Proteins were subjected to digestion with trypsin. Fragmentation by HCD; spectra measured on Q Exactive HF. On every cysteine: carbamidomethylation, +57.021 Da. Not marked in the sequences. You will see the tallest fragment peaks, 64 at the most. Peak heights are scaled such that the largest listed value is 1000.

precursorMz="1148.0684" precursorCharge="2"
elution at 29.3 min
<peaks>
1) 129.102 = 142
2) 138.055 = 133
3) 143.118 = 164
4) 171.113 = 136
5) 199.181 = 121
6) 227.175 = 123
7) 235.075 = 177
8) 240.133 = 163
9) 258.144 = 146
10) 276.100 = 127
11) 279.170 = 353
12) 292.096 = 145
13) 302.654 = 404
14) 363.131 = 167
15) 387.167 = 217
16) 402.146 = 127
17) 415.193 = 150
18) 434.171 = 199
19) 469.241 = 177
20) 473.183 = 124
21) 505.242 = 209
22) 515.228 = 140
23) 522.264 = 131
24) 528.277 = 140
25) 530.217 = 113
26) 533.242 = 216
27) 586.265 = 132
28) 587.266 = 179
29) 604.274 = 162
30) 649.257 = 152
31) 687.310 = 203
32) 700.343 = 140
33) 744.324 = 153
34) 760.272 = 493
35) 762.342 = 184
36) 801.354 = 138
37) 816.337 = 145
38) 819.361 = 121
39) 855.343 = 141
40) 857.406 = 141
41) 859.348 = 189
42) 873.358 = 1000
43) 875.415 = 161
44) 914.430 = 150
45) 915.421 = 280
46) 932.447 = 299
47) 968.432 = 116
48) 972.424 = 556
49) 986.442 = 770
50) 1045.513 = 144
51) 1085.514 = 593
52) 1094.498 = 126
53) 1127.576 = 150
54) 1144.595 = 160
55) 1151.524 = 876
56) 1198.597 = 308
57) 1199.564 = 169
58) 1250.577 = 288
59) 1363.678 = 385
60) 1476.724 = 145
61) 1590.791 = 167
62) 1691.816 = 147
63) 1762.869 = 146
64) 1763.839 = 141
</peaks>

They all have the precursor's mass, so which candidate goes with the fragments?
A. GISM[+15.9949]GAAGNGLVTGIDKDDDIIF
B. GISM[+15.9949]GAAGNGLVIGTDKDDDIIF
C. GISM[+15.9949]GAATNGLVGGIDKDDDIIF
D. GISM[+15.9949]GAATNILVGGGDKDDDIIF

D
b and y ions matched to peaks: 7 for A, 7 for B, 9 for C and 15 for D.

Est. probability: 99%
Peak identities:
m/z 279.170: y2
m/z 1094.498: y10
m/z 1151.524: y11
m/z 1250.577: y12
m/z 1363.678: y13
m/z 1590.791: y15
m/z 1691.816: y16
m/z 1762.869: y17
m/z 171.113: b2
m/z 258.144: b3
m/z 533.242: b6
m/z 604.274: b7
m/z 819.361: b9
m/z 932.447: b10
m/z 1144.595: b12
m/z 240.133: b3-H2O
m/z 387.167: b4-H2O
m/z 469.241: b6-CH4SO
m/z 515.228: b6-H2O
m/z 586.265: b7-H2O
m/z 687.310: b8-H2O
m/z 801.354: b9-H2O
m/z 914.430: b10-H2O
m/z 915.421: b10-NH3
m/z 1127.576: b12-NH3
m/z 143.118: a2
m/z 505.242: a6
m/z 276.100: internal M[+15.9949]GA
m/z 292.096: internal SM[+15.9949]G
m/z 363.131: internal SM[+15.9949]GA